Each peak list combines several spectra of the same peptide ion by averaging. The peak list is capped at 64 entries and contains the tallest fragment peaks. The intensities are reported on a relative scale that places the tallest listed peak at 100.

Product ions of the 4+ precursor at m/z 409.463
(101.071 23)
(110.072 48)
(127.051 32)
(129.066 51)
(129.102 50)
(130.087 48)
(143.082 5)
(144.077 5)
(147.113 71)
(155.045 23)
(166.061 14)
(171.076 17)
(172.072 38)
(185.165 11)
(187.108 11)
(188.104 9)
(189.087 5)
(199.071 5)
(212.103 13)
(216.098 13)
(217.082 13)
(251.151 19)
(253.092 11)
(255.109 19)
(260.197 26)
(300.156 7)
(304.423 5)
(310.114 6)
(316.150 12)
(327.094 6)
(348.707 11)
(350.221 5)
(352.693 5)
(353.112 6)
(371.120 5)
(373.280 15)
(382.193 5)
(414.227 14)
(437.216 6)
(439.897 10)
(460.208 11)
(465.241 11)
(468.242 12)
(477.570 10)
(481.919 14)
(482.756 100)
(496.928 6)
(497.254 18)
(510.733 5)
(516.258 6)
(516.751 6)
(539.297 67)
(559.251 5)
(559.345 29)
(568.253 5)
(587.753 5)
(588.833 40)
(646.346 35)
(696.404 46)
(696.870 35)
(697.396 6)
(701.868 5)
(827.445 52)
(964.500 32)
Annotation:
* 101.071 = a(2)
* 110.072 = imm. H
* 129.066 = b(2)
* 129.102 = y(1)-H2O
* 130.087 = y(1)-NH3
* 144.077 = int(GN-CO)
* 147.113 = y(1)
* 172.072 = int(GN)
* 188.104 = int(NT-CO)
* 189.087 = int(TN(deam)-CO)
* 199.071 = int(TN(deam)-H2O)
* 216.098 = int(NT)
* 217.082 = int(TN(deam))
* 251.151 = int(IH)
* 260.197 = y(2)
* 300.156 = int(GEL)
* 316.150 = int(TN(deam)V)
* 348.707 = y(6)(2+)
* 350.221 = int(VIH)
* 373.280 = y(3)
* 382.193 = int(IHM)
* 414.227 = y(7)(2+)
* 437.216 = int(HGEL)
* 465.241 = int(N(deam)VIH)
* 482.756 = y(8)(2+)
* 539.297 = y(9)(2+)
* 559.345 = y(5)
* 588.833 = y(10)(2+)
* 646.346 = y(11)(2+)
* 696.404 = y(6)
* 696.870 = y(12)(2+)
* 697.396 = y(6) M+1
* 827.445 = y(7)
* 964.500 = y(8)
Leading candidate: AGNTN(deam)VIHMHGELLK
How sure: 0.90
Not ruled out: AGN(deam)TNVIHMHGELLK (confidence 0.10)
Same sequence; the site is what is uncertain.
Molecular formula: C70H115N21O22S | Calculated mass: 1633.8246 Da | Explained intensity: 76% | Backbone bonds with an ion: 12 of 14 | Species: Escherichia coli | Order not shown by the fragments: A1-G2, G11-E12

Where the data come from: The biological material was derived from Escherichia coli. Fragmentation = HCD.